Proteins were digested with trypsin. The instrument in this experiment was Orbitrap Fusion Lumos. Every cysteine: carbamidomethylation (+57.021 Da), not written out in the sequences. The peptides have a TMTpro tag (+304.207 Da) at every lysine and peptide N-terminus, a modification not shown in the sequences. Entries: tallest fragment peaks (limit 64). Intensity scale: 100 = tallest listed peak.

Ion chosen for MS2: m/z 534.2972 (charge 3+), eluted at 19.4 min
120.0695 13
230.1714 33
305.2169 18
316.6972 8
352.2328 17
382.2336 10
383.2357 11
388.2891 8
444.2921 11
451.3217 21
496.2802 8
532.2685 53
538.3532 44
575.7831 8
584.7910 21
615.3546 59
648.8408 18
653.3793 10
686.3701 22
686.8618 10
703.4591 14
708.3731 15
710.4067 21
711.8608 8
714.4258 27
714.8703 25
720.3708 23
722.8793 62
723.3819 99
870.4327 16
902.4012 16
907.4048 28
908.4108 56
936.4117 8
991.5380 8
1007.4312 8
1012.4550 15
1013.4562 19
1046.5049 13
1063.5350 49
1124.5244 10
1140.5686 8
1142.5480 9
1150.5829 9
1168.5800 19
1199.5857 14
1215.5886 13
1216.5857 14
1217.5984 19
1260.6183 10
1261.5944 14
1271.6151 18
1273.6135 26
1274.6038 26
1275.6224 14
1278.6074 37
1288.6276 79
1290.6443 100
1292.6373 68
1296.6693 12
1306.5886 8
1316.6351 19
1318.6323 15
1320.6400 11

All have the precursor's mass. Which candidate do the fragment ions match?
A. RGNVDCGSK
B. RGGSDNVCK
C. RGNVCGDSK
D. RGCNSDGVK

The answer is C, RGNVCGDSK.

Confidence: high
Peak labels: tag ion = 305.2169, b3++ = 316.6972, y1 = 451.3217, b7++ = 532.2685, y2 = 538.3532, b8++ = 575.7831, b3-NH3 = 615.3546, y3 = 653.3793, y4 = 710.4067, b4-NH3 = 714.4258, y5 = 870.4327, b7-NH3 = 1046.5049, b7 = 1063.5350, y8 = 1140.5686